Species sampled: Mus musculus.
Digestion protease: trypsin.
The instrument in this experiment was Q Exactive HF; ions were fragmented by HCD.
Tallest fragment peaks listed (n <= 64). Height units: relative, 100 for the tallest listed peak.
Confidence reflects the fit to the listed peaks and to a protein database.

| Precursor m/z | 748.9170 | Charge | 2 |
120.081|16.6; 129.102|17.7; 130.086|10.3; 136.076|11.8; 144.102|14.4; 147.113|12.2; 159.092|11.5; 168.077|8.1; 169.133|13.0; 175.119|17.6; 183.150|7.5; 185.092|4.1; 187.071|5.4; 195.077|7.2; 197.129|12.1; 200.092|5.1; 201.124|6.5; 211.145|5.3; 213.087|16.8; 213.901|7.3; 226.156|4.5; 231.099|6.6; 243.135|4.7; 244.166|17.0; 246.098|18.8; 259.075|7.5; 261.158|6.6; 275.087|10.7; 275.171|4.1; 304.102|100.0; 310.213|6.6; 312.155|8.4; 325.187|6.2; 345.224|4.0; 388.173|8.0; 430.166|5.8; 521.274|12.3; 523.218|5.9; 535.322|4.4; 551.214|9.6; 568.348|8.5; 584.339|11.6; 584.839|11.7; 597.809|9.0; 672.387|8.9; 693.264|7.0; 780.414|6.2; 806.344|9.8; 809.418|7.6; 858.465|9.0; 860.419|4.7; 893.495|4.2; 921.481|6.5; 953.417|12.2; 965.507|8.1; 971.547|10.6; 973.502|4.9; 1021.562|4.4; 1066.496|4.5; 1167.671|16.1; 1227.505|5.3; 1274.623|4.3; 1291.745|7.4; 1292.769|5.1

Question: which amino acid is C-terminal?
K = lysine.

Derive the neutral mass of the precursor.
1495.819 Da, the result of (m/z minus 1.00728) times 2.

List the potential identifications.
ETVPVLWHFLQK
How sure: almost certain, 99%
Other possibilities: none found

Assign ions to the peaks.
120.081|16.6 imm F; 129.102|17.7 y1-H2O; 130.086|10.3 y1-NH3; 136.076|11.8 none; 144.102|14.4 none; 147.113|12.2 y1; 159.092|11.5 imm W; 168.077|8.1 none; 169.133|13.0 none; 175.119|17.6 none; 183.150|7.5 none; 185.092|4.1 none; 187.071|5.4 none; 195.077|7.2 none; 197.129|12.1 none; 200.092|5.1 none; 201.124|6.5 none; 211.145|5.3 none; 213.087|16.8 b2-H2O; 213.901|7.3 none; 226.156|4.5 none; 231.099|6.6 b2; 243.135|4.7 none; 244.166|17.0 none; 246.098|18.8 none; 259.075|7.5 none; 261.158|6.6 none; 275.087|10.7 none; 275.171|4.1 y2; 304.102|100.0 none; 310.213|6.6 internal-PVL; 312.155|8.4 b3-H2O; 325.187|6.2 none; 345.224|4.0 none; 388.173|8.0 none; 430.166|5.8 none; 521.274|12.3 none; 523.218|5.9 none; 535.322|4.4 y4; 551.214|9.6 none; 568.348|8.5 none; 584.339|11.6 y9²⁺; 584.839|11.7 y9²⁺ isotope; 597.809|9.0 none; 672.387|8.9 y5; 693.264|7.0 none; 780.414|6.2 none; 806.344|9.8 none; 809.418|7.6 none; 858.465|9.0 y6; 860.419|4.7 none; 893.495|4.2 none; 921.481|6.5 none; 953.417|12.2 none; 965.507|8.1 none; 971.547|10.6 y7; 973.502|4.9 none; 1021.562|4.4 none; 1066.496|4.5 none; 1167.671|16.1 y9; 1227.505|5.3 none; 1274.623|4.3 none; 1291.745|7.4 none; 1292.769|5.1 none